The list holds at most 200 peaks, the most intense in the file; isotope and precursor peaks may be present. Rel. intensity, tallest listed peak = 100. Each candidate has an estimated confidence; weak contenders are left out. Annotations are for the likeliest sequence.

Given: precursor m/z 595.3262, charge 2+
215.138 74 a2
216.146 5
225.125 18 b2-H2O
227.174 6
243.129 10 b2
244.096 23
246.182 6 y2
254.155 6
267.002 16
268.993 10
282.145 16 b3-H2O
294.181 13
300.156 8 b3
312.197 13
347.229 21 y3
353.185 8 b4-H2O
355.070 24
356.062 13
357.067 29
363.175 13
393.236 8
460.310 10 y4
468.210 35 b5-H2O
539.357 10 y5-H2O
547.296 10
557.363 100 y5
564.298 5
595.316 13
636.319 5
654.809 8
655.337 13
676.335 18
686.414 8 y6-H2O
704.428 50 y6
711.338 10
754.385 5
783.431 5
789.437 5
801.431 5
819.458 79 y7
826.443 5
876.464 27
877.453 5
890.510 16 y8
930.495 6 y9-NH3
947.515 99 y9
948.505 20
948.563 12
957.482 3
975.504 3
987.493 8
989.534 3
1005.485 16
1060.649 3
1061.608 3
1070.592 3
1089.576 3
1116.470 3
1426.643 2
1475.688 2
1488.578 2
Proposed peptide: ELGADFPLTVK
Confidence: very strong
Modified residues: none | Elemental formula: C55H88N12O17 | Monoisotopic mass: 1188.6390 Da | Precursor mass error: -1.0 ppm | Observed mass: 1188.638 Da

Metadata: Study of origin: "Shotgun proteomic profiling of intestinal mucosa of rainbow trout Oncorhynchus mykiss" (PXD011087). The analysed material came from Oncorhynchus mykiss. Sample conditions: material: posterior intestinal mucosa; treatment: mock exposure (sterile tryptic soya broth); time: 3 days post exposure; extract: FASP tryptic digest. Protease: trypsin. Acquired on TripleTOF 5600.